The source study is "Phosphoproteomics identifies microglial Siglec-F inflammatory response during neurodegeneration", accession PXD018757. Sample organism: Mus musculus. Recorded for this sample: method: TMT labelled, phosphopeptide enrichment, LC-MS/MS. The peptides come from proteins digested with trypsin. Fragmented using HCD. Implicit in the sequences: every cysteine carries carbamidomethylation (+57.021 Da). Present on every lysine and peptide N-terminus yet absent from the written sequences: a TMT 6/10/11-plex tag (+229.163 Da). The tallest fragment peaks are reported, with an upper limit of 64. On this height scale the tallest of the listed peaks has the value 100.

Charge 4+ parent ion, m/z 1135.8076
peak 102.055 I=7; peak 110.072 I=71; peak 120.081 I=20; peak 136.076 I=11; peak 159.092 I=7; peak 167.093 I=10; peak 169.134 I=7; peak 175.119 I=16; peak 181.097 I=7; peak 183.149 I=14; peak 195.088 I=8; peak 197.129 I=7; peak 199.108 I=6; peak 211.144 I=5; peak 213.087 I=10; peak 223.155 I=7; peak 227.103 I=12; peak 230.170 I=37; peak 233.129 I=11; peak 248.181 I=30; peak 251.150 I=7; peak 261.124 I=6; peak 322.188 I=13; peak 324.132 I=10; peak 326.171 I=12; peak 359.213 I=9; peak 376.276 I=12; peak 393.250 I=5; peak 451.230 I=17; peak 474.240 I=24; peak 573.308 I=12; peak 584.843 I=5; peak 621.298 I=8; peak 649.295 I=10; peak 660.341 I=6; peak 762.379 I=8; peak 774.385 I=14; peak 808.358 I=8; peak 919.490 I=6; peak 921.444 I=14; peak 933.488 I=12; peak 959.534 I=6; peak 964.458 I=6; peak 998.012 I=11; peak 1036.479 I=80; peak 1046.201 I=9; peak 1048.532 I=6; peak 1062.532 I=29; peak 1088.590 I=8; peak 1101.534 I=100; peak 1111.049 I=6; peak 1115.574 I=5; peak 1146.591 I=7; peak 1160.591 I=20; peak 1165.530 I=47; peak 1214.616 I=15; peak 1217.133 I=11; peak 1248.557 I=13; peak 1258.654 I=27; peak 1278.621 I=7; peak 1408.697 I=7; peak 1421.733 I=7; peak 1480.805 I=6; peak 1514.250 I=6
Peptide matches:
  EDVSNFDPDFIKEEPVLT[+79.9663]PIDEGHLPM[+15.9949]INQDEFR (confidence 99%)
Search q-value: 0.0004
Residues whose order the peaks leave open: P8-D9, F10-K12, T18-H24, P26-I28, N29-D31
Assigned peaks: 1101.534 -> y9-CH4SO; 1036.479 -> b7; 110.072 -> imm. H; 1165.530 -> y9; 230.170 -> tag ion; 1062.532 -> b14^2+; 1258.654 -> b18-H3PO4^2+; 474.240 -> b2; 120.081 -> imm. F; 1160.591 -> b16^2+; 451.230 -> y3; 175.119 -> y1; 1214.616 -> y10-CH4SO; 183.149 -> int PI-CO; 921.444 -> b6; 774.385 -> b5; 322.188 -> y2; 1248.557 -> b9; 227.103 -> int EP; 933.488 -> b12^2+; 573.308 -> b3; 326.171 -> int EPV; 1217.133 -> b17^2+; 998.012 -> b13^2+; 167.093 -> int GH-CO; 213.087 -> int DP; 324.132 -> int EGH; 649.295 -> int PIDEGH; 359.213 -> b1; 195.088 -> int GH; 808.358 -> y6; 197.129 -> int PV; 1278.621 -> y10; 251.150 -> int HL; 1408.697 -> y12-CH4SO; 223.155 -> int HL-CO; 102.055 -> imm. E; 169.134 -> int PV-CO; 660.341 -> b4; 959.534 -> int PDFIKE; 199.108 -> int EP-CO; 1111.049 -> b15^2+; 211.144 -> int PI